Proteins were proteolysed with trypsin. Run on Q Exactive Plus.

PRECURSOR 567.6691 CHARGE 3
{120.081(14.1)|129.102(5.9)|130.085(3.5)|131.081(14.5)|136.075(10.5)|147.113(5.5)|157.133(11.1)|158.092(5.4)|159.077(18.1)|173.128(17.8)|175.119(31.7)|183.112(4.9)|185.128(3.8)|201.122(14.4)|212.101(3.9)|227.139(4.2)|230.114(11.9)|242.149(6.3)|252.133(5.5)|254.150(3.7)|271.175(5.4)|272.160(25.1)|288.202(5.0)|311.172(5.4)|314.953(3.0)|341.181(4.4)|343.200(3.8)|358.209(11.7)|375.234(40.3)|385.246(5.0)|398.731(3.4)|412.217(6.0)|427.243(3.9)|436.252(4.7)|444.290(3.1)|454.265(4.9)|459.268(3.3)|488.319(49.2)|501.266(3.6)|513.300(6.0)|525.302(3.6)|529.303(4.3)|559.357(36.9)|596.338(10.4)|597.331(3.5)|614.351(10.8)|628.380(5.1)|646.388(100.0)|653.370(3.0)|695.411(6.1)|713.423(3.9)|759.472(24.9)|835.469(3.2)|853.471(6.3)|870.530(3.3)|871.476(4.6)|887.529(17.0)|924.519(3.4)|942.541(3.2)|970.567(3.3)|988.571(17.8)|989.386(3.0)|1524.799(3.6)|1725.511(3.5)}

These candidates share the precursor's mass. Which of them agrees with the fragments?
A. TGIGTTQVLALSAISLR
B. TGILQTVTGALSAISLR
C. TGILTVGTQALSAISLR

B = TGILQTVTGALSAISLR. Count of matched b and y ions: 11 for A, 15 for B and 12 for C.

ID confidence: 99%
Identified fragments: 175.119 (y1), 288.202 (y2), 375.234 (y3), 488.319 (y4), 559.357 (y5), 646.388 (y6), 759.472 (y7), 887.529 (y9), 988.571 (y10), 159.077 (b2), 272.160 (b3), 385.246 (b4), 513.300 (b5), 614.351 (b6), 713.423 (b7), 158.092 (y1-NH3), 271.175 (y2-NH3), 358.209 (y3-NH3), 628.380 (y6-H2O), 970.567 (y10-H2O), 254.150 (b3-H2O), 596.338 (b6-H2O), 695.411 (b7-H2O), 853.471 (b9-H2O), 924.519 (b10-H2O), 131.081 (a2), 157.133 (int AL-CO), 173.128 (int TV-CO), 183.112 (int TV-H2O), 185.128 (int AL), 201.122 (int TV), 212.101 (int QT-H2O), 230.114 (int QT), 242.149 (int LQ), 343.200 (int LQT)